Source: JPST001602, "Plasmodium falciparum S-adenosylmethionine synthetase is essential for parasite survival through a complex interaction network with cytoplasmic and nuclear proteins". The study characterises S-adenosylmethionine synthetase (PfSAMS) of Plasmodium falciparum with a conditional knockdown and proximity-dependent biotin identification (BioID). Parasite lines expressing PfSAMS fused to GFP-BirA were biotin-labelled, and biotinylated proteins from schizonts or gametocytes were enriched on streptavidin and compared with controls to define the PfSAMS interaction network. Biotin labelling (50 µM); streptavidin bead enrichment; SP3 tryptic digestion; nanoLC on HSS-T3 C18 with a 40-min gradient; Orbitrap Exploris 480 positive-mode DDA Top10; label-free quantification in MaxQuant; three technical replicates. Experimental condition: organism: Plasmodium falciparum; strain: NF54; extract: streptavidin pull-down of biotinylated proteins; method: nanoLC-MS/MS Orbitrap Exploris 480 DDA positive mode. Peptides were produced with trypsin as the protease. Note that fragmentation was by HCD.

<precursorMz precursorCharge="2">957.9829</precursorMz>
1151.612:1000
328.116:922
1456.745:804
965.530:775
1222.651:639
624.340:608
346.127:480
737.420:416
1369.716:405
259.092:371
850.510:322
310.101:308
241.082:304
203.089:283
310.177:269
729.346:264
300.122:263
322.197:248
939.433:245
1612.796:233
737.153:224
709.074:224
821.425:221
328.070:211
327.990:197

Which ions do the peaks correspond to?
| m/z | ion |
|---|---|
| 241.082 | b2-H2O+ |
| 259.092 | b2+ |
| 310.177 | y2+ |
| 328.116 | b3-H2O+ |
| 346.127 | b3+ |
| 624.340 | y5+ |
| 737.420 | y6+ |
| 850.510 | y7+ |
| 965.530 | y8+ |
| 1151.612 | y9+ |
| 1222.651 | y10+ |
| 1369.716 | y11+ |
| 1456.745 | y12+ |

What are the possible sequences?
EESISFAWDLLTNVYK, 99%

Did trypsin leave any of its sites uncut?
No missed cleavages.

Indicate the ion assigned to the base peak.
mz=1151.612; ion=y9+; description=the last 9 residues (WDLLTNVYK), charge 1+